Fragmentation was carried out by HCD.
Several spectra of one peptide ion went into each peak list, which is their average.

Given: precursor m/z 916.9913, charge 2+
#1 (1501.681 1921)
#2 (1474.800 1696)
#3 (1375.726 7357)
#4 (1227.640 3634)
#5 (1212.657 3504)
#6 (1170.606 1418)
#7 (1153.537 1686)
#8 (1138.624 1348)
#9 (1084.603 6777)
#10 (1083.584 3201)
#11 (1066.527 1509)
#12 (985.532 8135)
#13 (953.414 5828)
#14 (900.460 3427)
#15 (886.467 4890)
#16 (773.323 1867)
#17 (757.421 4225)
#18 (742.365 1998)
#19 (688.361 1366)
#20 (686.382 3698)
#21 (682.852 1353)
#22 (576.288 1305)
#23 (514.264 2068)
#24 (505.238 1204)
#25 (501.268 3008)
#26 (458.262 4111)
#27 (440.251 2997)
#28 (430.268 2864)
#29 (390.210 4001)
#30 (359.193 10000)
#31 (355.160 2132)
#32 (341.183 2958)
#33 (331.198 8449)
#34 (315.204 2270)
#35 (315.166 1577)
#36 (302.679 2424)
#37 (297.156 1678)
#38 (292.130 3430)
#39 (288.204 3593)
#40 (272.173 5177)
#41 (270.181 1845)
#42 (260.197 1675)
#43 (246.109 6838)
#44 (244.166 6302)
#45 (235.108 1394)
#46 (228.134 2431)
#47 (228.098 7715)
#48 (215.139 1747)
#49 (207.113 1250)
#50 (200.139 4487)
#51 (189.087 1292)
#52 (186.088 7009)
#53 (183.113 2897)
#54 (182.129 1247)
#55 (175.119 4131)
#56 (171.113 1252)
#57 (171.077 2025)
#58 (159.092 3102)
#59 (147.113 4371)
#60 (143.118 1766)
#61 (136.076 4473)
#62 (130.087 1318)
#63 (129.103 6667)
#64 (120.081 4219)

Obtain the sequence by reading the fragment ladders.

The precursor sits at m/z 916.9913 with charge 2+, so the neutral mass is 1831.968 Da.

y ladder, starting at 19.018 for water plus a proton, read from the C-terminus:
y1 147.113: +128.095 = K
y2 244.166: +97.053 = P
y3 315.204: +71.038 = A
y? 501.268: +186.064 = tentatively W, or A + D, or E + G, order unknown
y? 686.382: +185.114 = tentatively G + K, order unknown
y? 757.421: +71.039 = A
y? 886.467: +129.046 = E
y? 985.532: +99.065 = V
y? 1084.603: +99.071 = V
y? 1212.657: +128.054 = Q
y? 1375.726: +163.069 = Y
y? 1474.800: +99.074 = V
From the final y ion to the whole peptide (MH+): 358.18 = a gap, left open

b-ion ladder, read starting at the N-terminus, from a single proton (1.007):
b2 189.087: +188.080 = tentatively G + M, or S + T, order unknown
b3 246.109: +57.022 = G
b4 359.193: +113.084 = L/I
b5 458.262: +99.069 = V

Sequence with mass gaps: [188.080 Da]GLVYQVVEA[185.114 Da][186.064 Da]APK. Any L could be I.

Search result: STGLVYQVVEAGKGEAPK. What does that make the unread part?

ST weighs 188.080, for the gap of 188.080.
GK weighs 185.116, for the gap of 185.114.
GE weighs 186.064, for the gap of 186.064.
Total: 1831.968 Da calculated, 1831.968 Da from the precursor.

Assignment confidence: 99%
Annotation: 129.103 y1-H2O, 130.087 y1-NH3, 136.076 imm. Y, 143.118 internal GL-CO, 147.113 y1, 171.077 b2-H2O, 171.113 internal GL, 189.087 b2, 200.139 internal QV-CO, 228.098 b3-H2O, 228.134 internal QV, 244.166 y2, 246.109 b3, 270.181 internal GLV, 292.130 internal YQ, 297.156 internal KGE-H2O, 315.166 internal KGE, 315.204 y3, 331.198 a4, 341.183 b4-H2O, 355.160 internal GEAP, 359.193 b4, 430.268 a5, 440.251 b5-H2O, 458.262 b5, 501.268 y5, 686.382 y7, 688.361 y13++, 757.421 y8, 886.467 y9, 985.532 y10, 1084.603 y11, 1212.657 y12, 1375.726 y13, 1474.800 y14